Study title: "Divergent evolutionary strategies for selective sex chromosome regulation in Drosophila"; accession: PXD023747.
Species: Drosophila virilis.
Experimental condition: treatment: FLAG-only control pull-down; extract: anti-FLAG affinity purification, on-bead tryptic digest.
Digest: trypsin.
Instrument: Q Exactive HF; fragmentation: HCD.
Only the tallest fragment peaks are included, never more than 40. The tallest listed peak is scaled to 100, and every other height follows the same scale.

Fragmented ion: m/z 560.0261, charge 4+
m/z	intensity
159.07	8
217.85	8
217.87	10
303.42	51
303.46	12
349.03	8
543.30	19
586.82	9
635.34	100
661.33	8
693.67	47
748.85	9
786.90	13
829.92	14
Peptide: ASPADHSNSTPSPHRTPPPQR, high
Mods: none | Theoretical neutral mass: 2236.0733 Da | Protein match: SANT domain-containing protein (Dvir\GJ16605, A0A0Q9W733) | Protein positions: 2082-2102 | Observed mass: 2236.075 Da
Fragment matches:
  635.34 y11^2+
  693.67 y19^3+
  543.30 y9^2+
  829.92 y15^2+
  586.82 y10^2+
  661.33 y18^3+
  159.07 b2